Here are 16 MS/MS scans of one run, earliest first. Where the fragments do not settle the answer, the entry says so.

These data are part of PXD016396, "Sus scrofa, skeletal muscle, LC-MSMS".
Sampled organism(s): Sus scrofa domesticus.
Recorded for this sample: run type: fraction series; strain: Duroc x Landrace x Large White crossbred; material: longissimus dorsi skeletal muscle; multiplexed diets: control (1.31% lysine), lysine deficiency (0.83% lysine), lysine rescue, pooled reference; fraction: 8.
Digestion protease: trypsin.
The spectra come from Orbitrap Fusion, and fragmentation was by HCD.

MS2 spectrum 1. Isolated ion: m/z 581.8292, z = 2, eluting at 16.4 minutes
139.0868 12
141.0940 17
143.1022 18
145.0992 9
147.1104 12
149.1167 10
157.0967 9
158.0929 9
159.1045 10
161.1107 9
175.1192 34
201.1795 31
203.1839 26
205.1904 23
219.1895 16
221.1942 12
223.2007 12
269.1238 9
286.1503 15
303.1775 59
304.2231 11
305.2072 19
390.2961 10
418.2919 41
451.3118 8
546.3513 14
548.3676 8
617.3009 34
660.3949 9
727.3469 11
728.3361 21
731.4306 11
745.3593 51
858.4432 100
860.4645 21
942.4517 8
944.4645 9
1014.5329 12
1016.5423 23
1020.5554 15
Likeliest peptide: (+304.21)-LQGGAEQR
Reliability: secure, 99%
Backbone bonds with an ion: 6 of 7
Assignments:
139.0868 12 none
141.0940 17 none
143.1022 18 none
145.0992 9 none
147.1104 12 none
149.1167 10 none
157.0967 9 none
158.0929 9 y(1)-NH3
159.1045 10 none
161.1107 9 none
175.1192 34 y(1)
201.1795 31 none
203.1839 26 none
205.1904 23 none
219.1895 16 none
221.1942 12 none
223.2007 12 none
269.1238 9 none
286.1503 15 y(2)-NH3
303.1775 59 y(2)
304.2231 11 none
305.2072 19 none
390.2961 10 a(1)
418.2919 41 b(1)
451.3118 8 none
546.3513 14 b(2)
548.3676 8 none
617.3009 34 y(6)
660.3949 9 b(4)
727.3469 11 y(7)-H2O
728.3361 21 y(7)-NH3
731.4306 11 b(5)
745.3593 51 y(7)
858.4432 100 none
860.4645 21 b(6)
942.4517 8 none
944.4645 9 none
1014.5329 12 none
1016.5423 23 none
1020.5554 15 none

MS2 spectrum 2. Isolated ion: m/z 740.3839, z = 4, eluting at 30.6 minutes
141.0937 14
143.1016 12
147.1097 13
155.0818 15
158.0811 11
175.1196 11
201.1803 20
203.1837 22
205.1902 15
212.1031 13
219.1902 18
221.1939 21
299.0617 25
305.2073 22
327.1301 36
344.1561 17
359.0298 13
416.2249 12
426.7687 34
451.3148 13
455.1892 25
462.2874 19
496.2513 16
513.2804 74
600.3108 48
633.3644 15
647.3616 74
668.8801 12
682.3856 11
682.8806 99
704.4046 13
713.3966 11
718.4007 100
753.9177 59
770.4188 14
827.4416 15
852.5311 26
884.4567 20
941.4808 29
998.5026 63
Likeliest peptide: (+304.21)-K(+304.21)DAPSGEAAAPGGDQGGGGGLSPGPSR
Reliability: secure, 99%
Backbone bonds with an ion: 16 of 26
Assignments:
141.0937 14 none
143.1016 12 none
147.1097 13 none
155.0818 15 internal-PG
158.0811 11 none
175.1196 11 y(1)
201.1803 20 none
203.1837 22 none
205.1902 15 none
212.1031 13 internal-PGG
219.1902 18 none
221.1939 21 none
299.0617 25 none
305.2073 22 none
327.1301 36 internal-PGGD
344.1561 17 none
359.0298 13 none
416.2249 12 y(4)
426.7687 34 b(2)++
451.3148 13 none
455.1892 25 internal-PGGDQ
462.2874 19 b(3)++
496.2513 16 y(5)-NH3
513.2804 74 y(5)
600.3108 48 y(6)
633.3644 15 none
647.3616 74 b(7)++
668.8801 12 none
682.3856 11 none
682.8806 99 b(8)++
704.4046 13 none
713.3966 11 y(7)
718.4007 100 b(9)++
753.9177 59 b(10)++
770.4188 14 y(8)
827.4416 15 y(9)
852.5311 26 b(2)
884.4567 20 y(10)
941.4808 29 y(11)
998.5026 63 y(12)

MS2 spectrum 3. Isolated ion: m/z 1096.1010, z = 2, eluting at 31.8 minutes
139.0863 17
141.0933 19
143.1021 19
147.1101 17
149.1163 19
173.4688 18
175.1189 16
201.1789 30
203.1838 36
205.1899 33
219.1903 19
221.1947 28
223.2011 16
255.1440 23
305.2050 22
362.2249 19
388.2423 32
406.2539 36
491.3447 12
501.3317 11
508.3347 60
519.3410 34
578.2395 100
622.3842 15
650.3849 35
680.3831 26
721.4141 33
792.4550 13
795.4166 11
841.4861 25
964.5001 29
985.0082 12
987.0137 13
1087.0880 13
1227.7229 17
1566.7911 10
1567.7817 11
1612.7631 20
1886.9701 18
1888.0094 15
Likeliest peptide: (+304.21)-TLMAAGDK(+304.21)DGDGK(+304.21)
Reliability: secure, 99%
Backbone bonds with an ion: 9 of 12
Assignments:
139.0863 17 none
141.0933 19 none
143.1021 19 none
147.1101 17 none
149.1163 19 none
173.4688 18 none
175.1189 16 none
201.1789 30 none
203.1838 36 none
205.1899 33 none
219.1903 19 none
221.1947 28 none
223.2011 16 none
255.1440 23 none
305.2050 22 none
362.2249 19 none
388.2423 32 none
406.2539 36 b(1)
491.3447 12 a(2)
501.3317 11 b(2)-H2O
508.3347 60 y(2)
519.3410 34 b(2)
578.2395 100 none
622.3842 15 a(3)
650.3849 35 b(3)
680.3831 26 y(4)
721.4141 33 b(4)
792.4550 13 b(5)
795.4166 11 y(5)
841.4861 25 none
964.5001 29 b(7)
985.0082 12 none
987.0137 13 none
1087.0880 13 precursor-H2O++
1227.7229 17 y(6)
1566.7911 10 none
1567.7817 11 none
1612.7631 20 none
1886.9701 18 none
1888.0094 15 none

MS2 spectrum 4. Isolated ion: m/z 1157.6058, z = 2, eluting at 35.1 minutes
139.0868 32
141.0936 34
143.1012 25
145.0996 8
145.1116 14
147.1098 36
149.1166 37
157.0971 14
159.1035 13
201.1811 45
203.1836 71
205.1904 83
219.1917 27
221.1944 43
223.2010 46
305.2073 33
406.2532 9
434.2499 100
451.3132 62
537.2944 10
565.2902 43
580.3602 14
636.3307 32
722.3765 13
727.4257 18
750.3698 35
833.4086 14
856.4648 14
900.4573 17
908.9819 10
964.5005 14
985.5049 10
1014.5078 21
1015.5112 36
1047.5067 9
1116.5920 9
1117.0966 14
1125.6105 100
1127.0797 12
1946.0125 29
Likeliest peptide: (+304.21)-EMANM(+15.99)K(+304.21)EEFEK(+304.21)
Reliability: secure, 99%
Backbone bonds with an ion: 9 of 10
Assignments:
139.0868 32 none
141.0936 34 none
143.1012 25 none
145.0996 8 none
145.1116 14 none
147.1098 36 none
149.1166 37 none
157.0971 14 none
159.1035 13 none
201.1811 45 none
203.1836 71 none
205.1904 83 none
219.1917 27 none
221.1944 43 none
223.2010 46 none
305.2073 33 none
406.2532 9 a(1)
434.2499 100 b(1)
451.3132 62 y(1)
537.2944 10 a(2)
565.2902 43 b(2)
580.3602 14 y(2)
636.3307 32 b(3)
722.3765 13 a(4)
727.4257 18 y(3)
750.3698 35 b(4)
833.4086 14 b(5)-CH4SO
856.4648 14 y(4)
900.4573 17 none
908.9819 10 none
964.5005 14 none
985.5049 10 y(5)
1014.5078 21 none
1015.5112 36 none
1047.5067 9 none
1116.5920 9 none
1117.0966 14 none
1125.6105 100 precursor-CH4SO++
1127.0797 12 none
1946.0125 29 none

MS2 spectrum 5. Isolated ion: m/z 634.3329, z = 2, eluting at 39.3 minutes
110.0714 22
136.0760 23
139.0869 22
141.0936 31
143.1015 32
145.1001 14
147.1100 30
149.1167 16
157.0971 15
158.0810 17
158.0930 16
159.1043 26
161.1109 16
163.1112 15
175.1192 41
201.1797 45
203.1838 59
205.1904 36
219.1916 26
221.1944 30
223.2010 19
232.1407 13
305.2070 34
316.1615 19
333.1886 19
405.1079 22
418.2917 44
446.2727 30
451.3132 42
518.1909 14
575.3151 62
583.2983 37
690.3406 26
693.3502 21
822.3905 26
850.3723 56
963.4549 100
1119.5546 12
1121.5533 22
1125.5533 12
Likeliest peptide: (+304.21)-IC(+57.02)DEITGR
Reliability: secure, 99%
Backbone bonds with an ion: 7 of 7
Assignments:
110.0714 22 none
136.0760 23 none
139.0869 22 none
141.0936 31 none
143.1015 32 none
145.1001 14 none
147.1100 30 none
149.1167 16 none
157.0971 15 none
158.0810 17 none
158.0930 16 y(1)-NH3
159.1043 26 none
161.1109 16 none
163.1112 15 none
175.1192 41 y(1)
201.1797 45 none
203.1838 59 none
205.1904 36 none
219.1916 26 none
221.1944 30 none
223.2010 19 none
232.1407 13 y(2)
305.2070 34 none
316.1615 19 y(3)-NH3
333.1886 19 y(3)
405.1079 22 internal-C(+57.02)DE
418.2917 44 none
446.2727 30 y(4)
451.3132 42 none
518.1909 14 internal-C(+57.02)DEI
575.3151 62 y(5)
583.2983 37 none
690.3406 26 y(6)
693.3502 21 b(3)
822.3905 26 b(4)
850.3723 56 y(7)
963.4549 100 none
1119.5546 12 none
1121.5533 22 none
1125.5533 12 none

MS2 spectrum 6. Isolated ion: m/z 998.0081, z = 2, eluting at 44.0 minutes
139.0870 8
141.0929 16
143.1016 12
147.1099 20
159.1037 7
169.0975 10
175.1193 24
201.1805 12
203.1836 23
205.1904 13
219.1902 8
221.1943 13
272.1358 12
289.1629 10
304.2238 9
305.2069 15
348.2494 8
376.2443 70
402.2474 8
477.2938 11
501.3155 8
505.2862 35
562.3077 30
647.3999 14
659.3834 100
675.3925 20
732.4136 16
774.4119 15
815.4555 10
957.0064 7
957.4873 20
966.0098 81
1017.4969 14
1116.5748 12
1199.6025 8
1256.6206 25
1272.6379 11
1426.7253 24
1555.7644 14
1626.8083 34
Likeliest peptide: (+304.21)-AEGLGM(+15.99)VNEDGTVINR
Reliability: secure, 99%
Backbone bonds with an ion: 13 of 15
Assignments:
139.0870 8 none
141.0929 16 none
143.1016 12 none
147.1099 20 none
159.1037 7 none
169.0975 10 none
175.1193 24 y(1)
201.1805 12 none
203.1836 23 none
205.1904 13 none
219.1902 8 none
221.1943 13 none
272.1358 12 y(2)-NH3
289.1629 10 y(2)
304.2238 9 none
305.2069 15 none
348.2494 8 a(1)
376.2443 70 b(1)
402.2474 8 y(3)
477.2938 11 a(2)
501.3155 8 y(4)
505.2862 35 b(2)
562.3077 30 b(3)
647.3999 14 a(4)
659.3834 100 y(6)
675.3925 20 b(4)
732.4136 16 b(5)
774.4119 15 y(7)
815.4555 10 b(6)-CH4SO
957.0064 7 none
957.4873 20 none
966.0098 81 precursor-CH4SO++
1017.4969 14 y(9)
1116.5748 12 y(10)
1199.6025 8 y(11)-CH4SO
1256.6206 25 y(12)-CH4SO
1272.6379 11 b(10)-CH4SO
1426.7253 24 y(14)-CH4SO
1555.7644 14 y(15)-CH4SO
1626.8083 34 none

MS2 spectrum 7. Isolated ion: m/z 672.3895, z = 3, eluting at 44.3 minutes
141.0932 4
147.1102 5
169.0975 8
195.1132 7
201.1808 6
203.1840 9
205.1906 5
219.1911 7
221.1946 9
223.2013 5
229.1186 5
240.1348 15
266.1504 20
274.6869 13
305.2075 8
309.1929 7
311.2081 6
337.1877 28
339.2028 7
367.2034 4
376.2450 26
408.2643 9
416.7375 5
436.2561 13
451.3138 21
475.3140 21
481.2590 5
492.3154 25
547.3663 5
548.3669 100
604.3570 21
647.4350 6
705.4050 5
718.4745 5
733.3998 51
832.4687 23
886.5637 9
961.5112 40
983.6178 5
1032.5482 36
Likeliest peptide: (+304.21)-AVEEVEAPPAAVPK(+304.21)
Reliability: secure, 99%
Backbone bonds with an ion: 12 of 13
Assignments:
141.0932 4 none
147.1102 5 none
169.0975 8 internal-AP
195.1132 7 internal-PP
201.1808 6 none
203.1840 9 none
205.1906 5 none
219.1911 7 none
221.1946 9 none
223.2013 5 none
229.1186 5 internal-VE
240.1348 15 internal-PAA
266.1504 20 internal-APP
274.6869 13 y(2)++
305.2075 8 none
309.1929 7 none
311.2081 6 none
337.1877 28 internal-APPA
339.2028 7 internal-PAAV
367.2034 4 none
376.2450 26 b(1)
408.2643 9 none
416.7375 5 none
436.2561 13 internal-PPAAV
451.3138 21 y(1)
475.3140 21 b(2)
481.2590 5 none
492.3154 25 y(7)++
547.3663 5 none
548.3669 100 y(2)
604.3570 21 b(3)
647.4350 6 y(3)
705.4050 5 a(4)
718.4745 5 y(4)
733.3998 51 b(4)
832.4687 23 b(5)
886.5637 9 y(6)
961.5112 40 b(6)
983.6178 5 y(7)
1032.5482 36 b(7)

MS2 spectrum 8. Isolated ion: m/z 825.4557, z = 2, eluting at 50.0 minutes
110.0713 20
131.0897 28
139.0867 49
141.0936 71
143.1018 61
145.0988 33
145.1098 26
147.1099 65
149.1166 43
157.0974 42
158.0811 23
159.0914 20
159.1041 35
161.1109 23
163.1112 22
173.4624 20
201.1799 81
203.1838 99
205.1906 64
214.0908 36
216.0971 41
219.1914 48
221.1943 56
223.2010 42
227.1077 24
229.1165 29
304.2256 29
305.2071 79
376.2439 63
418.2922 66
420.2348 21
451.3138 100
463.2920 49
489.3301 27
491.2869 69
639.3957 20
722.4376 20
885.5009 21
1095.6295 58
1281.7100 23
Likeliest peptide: (+304.21)-WPLYM(+15.99)STK(+304.21)
Reliability: probable, 90%
Backbone bonds with an ion: 3 of 7
Assignments:
110.0713 20 none
131.0897 28 none
139.0867 49 none
141.0936 71 none
143.1018 61 none
145.0988 33 none
145.1098 26 none
147.1099 65 none
149.1166 43 none
157.0974 42 none
158.0811 23 none
159.0914 20 Imm-W
159.1041 35 none
161.1109 23 none
163.1112 22 none
173.4624 20 none
201.1799 81 none
203.1838 99 none
205.1906 64 none
214.0908 36 none
216.0971 41 none
219.1914 48 none
221.1943 56 none
223.2010 42 none
227.1077 24 none
229.1165 29 none
304.2256 29 none
305.2071 79 none
376.2439 63 none
418.2922 66 none
420.2348 21 none
451.3138 100 y(1)
463.2920 49 a(1)
489.3301 27 none
491.2869 69 b(1)
639.3957 20 y(3)
722.4376 20 y(4)-CH4SO
885.5009 21 y(5)-CH4SO
1095.6295 58 y(7)-CH4SO
1281.7100 23 none

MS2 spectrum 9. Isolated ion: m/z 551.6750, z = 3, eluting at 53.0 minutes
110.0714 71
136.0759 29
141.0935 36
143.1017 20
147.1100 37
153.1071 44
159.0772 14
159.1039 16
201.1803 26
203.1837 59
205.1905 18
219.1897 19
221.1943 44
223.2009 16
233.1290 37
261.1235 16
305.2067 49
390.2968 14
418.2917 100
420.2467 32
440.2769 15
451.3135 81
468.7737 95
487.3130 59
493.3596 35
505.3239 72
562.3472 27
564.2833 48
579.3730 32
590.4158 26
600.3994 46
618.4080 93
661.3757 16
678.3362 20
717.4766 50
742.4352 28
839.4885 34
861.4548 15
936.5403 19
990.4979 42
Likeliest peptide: (+304.21)-ISLVPPYQK(+304.21)
Reliability: secure, 99%
Backbone bonds with an ion: 8 of 8
Assignments:
110.0714 71 none
136.0759 29 Imm-Y
141.0935 36 none
143.1017 20 none
147.1100 37 none
153.1071 44 none
159.0772 14 none
159.1039 16 none
201.1803 26 none
203.1837 59 none
205.1905 18 none
219.1897 19 none
221.1943 44 none
223.2009 16 none
233.1290 37 internal-PY-CO
261.1235 16 internal-PY
305.2067 49 none
390.2968 14 a(1)
418.2917 100 b(1)
420.2467 32 y(4)++
440.2769 15 none
451.3135 81 y(1)
468.7737 95 y(5)++
487.3130 59 b(2)-H2O
493.3596 35 none
505.3239 72 b(2)
562.3472 27 y(2)-NH3
564.2833 48 none
579.3730 32 y(2)
590.4158 26 a(3)
600.3994 46 b(3)-H2O
618.4080 93 b(3)
661.3757 16 none
678.3362 20 none
717.4766 50 b(4)
742.4352 28 y(3)
839.4885 34 y(4)
861.4548 15 none
936.5403 19 y(5)
990.4979 42 none

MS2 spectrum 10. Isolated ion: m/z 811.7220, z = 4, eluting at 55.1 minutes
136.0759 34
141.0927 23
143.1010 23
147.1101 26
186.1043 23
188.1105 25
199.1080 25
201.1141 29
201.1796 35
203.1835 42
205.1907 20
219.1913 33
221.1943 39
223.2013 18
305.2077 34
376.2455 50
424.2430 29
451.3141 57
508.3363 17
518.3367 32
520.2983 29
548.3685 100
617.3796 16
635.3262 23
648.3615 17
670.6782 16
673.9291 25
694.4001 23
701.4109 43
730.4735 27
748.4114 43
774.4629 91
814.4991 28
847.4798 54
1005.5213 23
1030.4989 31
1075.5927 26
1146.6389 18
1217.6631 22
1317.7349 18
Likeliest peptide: (+304.21)-K(+304.21)IGQPTLLLYVDAGPETMTK(+304.21)R
Reliability: uncertain, 60%
Assignments:
136.0759 34 Imm-Y
141.0927 23 none
143.1010 23 none
147.1101 26 none
186.1043 23 none
188.1105 25 none
199.1080 25 none
201.1141 29 none
201.1796 35 none
203.1835 42 none
205.1907 20 none
219.1913 33 none
221.1943 39 none
223.2013 18 none
305.2077 34 none
376.2455 50 none
424.2430 29 none
451.3141 57 none
508.3363 17 none
518.3367 32 b(4)++
520.2983 29 none
548.3685 100 none
617.3796 16 none
635.3262 23 none
648.3615 17 none
670.6782 16 none
673.9291 25 b(7)++
694.4001 23 none
701.4109 43 none
730.4735 27 b(8)++
748.4114 43 none
774.4629 91 none
814.4991 28 none
847.4798 54 none
1005.5213 23 none
1030.4989 31 none
1075.5927 26 none
1146.6389 18 none
1217.6631 22 none
1317.7349 18 none

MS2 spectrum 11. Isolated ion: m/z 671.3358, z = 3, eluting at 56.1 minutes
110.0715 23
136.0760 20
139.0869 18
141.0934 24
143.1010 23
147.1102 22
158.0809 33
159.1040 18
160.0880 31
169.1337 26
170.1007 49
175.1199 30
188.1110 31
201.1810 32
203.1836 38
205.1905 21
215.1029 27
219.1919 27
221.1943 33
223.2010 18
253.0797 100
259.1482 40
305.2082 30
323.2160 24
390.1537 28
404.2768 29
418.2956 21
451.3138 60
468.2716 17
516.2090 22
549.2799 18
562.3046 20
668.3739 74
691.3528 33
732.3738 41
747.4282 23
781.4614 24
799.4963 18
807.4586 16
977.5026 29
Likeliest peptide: (+304.21)-GAEEM(+15.99)ETVIPVDVM(+15.99)R
Reliability: probable, 90%
Backbone bonds with an ion: 4 of 14; Taxon: Sus scrofa
Assignments:
110.0715 23 none
136.0760 20 none
139.0869 18 none
141.0934 24 none
143.1010 23 none
147.1102 22 none
158.0809 33 none
159.1040 18 none
160.0880 31 none
169.1337 26 none
170.1007 49 none
175.1199 30 y(1)
188.1110 31 none
201.1810 32 none
203.1836 38 none
205.1905 21 none
215.1029 27 none
219.1919 27 none
221.1943 33 none
223.2010 18 none
253.0797 100 none
259.1482 40 none
305.2082 30 none
323.2160 24 none
390.1537 28 none
404.2768 29 none
418.2956 21 none
451.3138 60 none
468.2716 17 none
516.2090 22 none
549.2799 18 none
562.3046 20 b(3)
668.3739 74 y(6)-CH4SO
691.3528 33 b(4)
732.3738 41 y(6)
747.4282 23 none
781.4614 24 y(7)-CH4SO
799.4963 18 none
807.4586 16 none
977.5026 29 none

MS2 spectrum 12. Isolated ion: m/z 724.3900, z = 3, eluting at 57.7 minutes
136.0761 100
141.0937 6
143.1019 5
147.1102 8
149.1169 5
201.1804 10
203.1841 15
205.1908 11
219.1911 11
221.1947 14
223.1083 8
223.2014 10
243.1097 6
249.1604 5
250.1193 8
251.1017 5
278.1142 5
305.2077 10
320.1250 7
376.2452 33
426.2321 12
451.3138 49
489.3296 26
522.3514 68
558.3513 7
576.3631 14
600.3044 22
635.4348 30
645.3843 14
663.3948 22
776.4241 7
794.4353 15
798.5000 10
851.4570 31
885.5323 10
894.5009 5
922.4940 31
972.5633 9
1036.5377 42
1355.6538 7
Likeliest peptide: (+304.21)-ALSSMGANYSSYLAK(+304.21)
Reliability: secure, 99%
Backbone bonds with an ion: 14 of 14; Taxon: Sus scrofa
Assignments:
136.0761 100 Imm-Y
141.0937 6 none
143.1019 5 none
147.1102 8 none
149.1169 5 none
201.1804 10 none
203.1841 15 none
205.1908 11 none
219.1911 11 none
221.1947 14 none
223.1083 8 internal-YS-CO
223.2014 10 none
243.1097 6 internal-GAN
249.1604 5 none
250.1193 8 internal-NY-CO
251.1017 5 internal-YS
278.1142 5 internal-NY
305.2077 10 none
320.1250 7 none
376.2452 33 b(1)
426.2321 12 none
451.3138 49 y(1)
489.3296 26 b(2)
522.3514 68 y(2)
558.3513 7 b(3)-H2O
576.3631 14 b(3)
600.3044 22 none
635.4348 30 y(3)
645.3843 14 b(4)-H2O
663.3948 22 b(4)
776.4241 7 b(5)-H2O
794.4353 15 b(5)
798.5000 10 y(4)
851.4570 31 b(6)
885.5323 10 y(5)
894.5009 5 a(7)
922.4940 31 b(7)
972.5633 9 y(6)
1036.5377 42 b(8)
1355.6538 7 b(11)-H2O

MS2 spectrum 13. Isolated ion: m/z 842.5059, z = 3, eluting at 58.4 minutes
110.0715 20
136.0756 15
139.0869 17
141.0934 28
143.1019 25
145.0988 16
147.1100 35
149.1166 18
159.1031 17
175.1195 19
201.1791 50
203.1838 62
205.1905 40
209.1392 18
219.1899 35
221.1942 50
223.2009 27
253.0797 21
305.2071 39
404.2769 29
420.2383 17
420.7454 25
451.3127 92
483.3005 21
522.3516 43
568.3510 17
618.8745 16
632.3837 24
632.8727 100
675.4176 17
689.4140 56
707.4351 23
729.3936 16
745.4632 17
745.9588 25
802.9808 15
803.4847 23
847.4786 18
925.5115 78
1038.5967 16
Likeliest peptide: (+304.21)-K(+304.21)NNLGELINTLNAAK(+304.21)
Reliability: secure, 99%
Backbone bonds with an ion: 9 of 14
Assignments:
110.0715 20 none
136.0756 15 none
139.0869 17 none
141.0934 28 none
143.1019 25 none
145.0988 16 none
147.1100 35 none
149.1166 18 none
159.1031 17 none
175.1195 19 none
201.1791 50 none
203.1838 62 none
205.1905 40 none
209.1392 18 none
219.1899 35 none
221.1942 50 none
223.2009 27 none
253.0797 21 none
305.2071 39 none
404.2769 29 none
420.2383 17 none
420.7454 25 none
451.3127 92 y(1)
483.3005 21 b(3)++
522.3516 43 y(2)
568.3510 17 b(5)++
618.8745 16 none
632.3837 24 none
632.8727 100 b(6)++
675.4176 17 none
689.4140 56 b(7)++
707.4351 23 y(4)
729.3936 16 none
745.4632 17 none
745.9588 25 b(8)++
802.9808 15 b(9)++
803.4847 23 y(5)-NH3
847.4786 18 none
925.5115 78 none
1038.5967 16 none

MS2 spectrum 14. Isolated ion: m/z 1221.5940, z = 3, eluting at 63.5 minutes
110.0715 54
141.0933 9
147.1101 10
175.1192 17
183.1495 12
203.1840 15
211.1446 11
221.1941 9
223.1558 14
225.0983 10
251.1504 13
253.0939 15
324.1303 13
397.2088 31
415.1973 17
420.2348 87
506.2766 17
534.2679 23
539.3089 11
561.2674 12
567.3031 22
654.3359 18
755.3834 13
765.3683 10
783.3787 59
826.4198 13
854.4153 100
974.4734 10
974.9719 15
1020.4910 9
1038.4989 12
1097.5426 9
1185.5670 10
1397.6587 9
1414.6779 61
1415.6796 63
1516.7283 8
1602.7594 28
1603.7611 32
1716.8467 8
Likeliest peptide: (+304.21)-DFSEAPSFTQPLADHISTPGYSTQLFC(+57.02)SVR
Reliability: probable, 90%
Backbone bonds with an ion: 12 of 29
Assignments:
110.0715 54 Imm-H
141.0933 9 none
147.1101 10 none
175.1192 17 y(1)
183.1495 12 internal-PL-CO
203.1840 15 none
211.1446 11 internal-PL
221.1941 9 none
223.1558 14 internal-HI-CO
225.0983 10 internal-DH-CO
251.1504 13 internal-HI
253.0939 15 internal-DH
324.1303 13 internal-ADH
397.2088 31 internal-PLAD
415.1973 17 none
420.2348 87 b(1)
506.2766 17 none
534.2679 23 internal-PLADH
539.3089 11 a(2)
561.2674 12 internal-PSFTQ
567.3031 22 b(2)
654.3359 18 b(3)
755.3834 13 a(4)
765.3683 10 b(4)-H2O
783.3787 59 b(4)
826.4198 13 a(5)
854.4153 100 b(5)
974.4734 10 b(15)++
974.9719 15 b(15)++ M+1
1020.4910 9 b(7)-H2O
1038.4989 12 b(7)
1097.5426 9 y(9)
1185.5670 10 b(8)
1397.6587 9 b(10)-NH3
1414.6779 61 b(10)
1415.6796 63 b(10) M+1
1516.7283 8 none
1602.7594 28 y(14)
1603.7611 32 y(14) M+1
1716.8467 8 none

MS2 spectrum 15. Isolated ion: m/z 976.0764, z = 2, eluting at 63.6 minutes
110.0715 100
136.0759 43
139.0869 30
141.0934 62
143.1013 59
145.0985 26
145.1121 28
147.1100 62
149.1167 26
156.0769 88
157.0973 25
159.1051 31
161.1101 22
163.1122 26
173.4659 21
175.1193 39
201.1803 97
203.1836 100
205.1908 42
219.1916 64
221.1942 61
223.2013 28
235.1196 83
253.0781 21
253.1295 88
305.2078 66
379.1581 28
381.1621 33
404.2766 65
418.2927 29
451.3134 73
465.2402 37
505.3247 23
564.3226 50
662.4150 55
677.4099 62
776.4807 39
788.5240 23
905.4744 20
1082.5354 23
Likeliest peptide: (+304.21)-VTIGLLSWDGPGK(+304.21)
Reliability: probable, 90%
Backbone bonds with an ion: 5 of 12
Assignments:
110.0715 100 none
136.0759 43 none
139.0869 30 none
141.0934 62 none
143.1013 59 none
145.0985 26 none
145.1121 28 none
147.1100 62 none
149.1167 26 none
156.0769 88 none
157.0973 25 none
159.1051 31 none
161.1101 22 none
163.1122 26 none
173.4659 21 none
175.1193 39 none
201.1803 97 none
203.1836 100 none
205.1908 42 none
219.1916 64 none
221.1942 61 none
223.2013 28 none
235.1196 83 none
253.0781 21 none
253.1295 88 none
305.2078 66 cleaved tag
379.1581 28 none
381.1621 33 none
404.2766 65 b(1)
418.2927 29 none
451.3134 73 y(1)
465.2402 37 none
505.3247 23 b(2)
564.3226 50 none
662.4150 55 y(4)
677.4099 62 none
776.4807 39 none
788.5240 23 b(5)
905.4744 20 none
1082.5354 23 none

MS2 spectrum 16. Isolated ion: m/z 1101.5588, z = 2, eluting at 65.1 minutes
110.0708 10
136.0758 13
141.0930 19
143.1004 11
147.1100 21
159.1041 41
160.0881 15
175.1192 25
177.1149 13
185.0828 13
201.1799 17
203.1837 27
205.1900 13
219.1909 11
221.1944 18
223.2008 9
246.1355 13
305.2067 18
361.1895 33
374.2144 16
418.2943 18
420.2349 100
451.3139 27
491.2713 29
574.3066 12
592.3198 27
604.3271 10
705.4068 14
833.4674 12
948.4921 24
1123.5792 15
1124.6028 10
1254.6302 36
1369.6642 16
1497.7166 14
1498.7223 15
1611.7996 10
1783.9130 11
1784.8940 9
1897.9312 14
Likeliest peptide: (+304.21)-DATLQDMGTYVVMVGAAR
Reliability: secure, 99%
Backbone bonds with an ion: 10 of 17
Assignments:
110.0708 10 none
136.0758 13 Imm-Y
141.0930 19 none
143.1004 11 none
147.1100 21 none
159.1041 41 none
160.0881 15 none
175.1192 25 y(1)
177.1149 13 none
185.0828 13 none
201.1799 17 none
203.1837 27 none
205.1900 13 none
219.1909 11 none
221.1944 18 none
223.2008 9 none
246.1355 13 none
305.2067 18 none
361.1895 33 none
374.2144 16 y(4)
418.2943 18 none
420.2349 100 b(1)
451.3139 27 none
491.2713 29 b(2)
574.3066 12 b(3)-H2O
592.3198 27 b(3)
604.3271 10 y(6)
705.4068 14 b(4)
833.4674 12 b(5)
948.4921 24 b(6)
1123.5792 15 y(11)
1124.6028 10 none
1254.6302 36 y(12)
1369.6642 16 y(13)
1497.7166 14 y(14)
1498.7223 15 y(14) M+1
1611.7996 10 none
1783.9130 11 none
1784.8940 9 none
1897.9312 14 none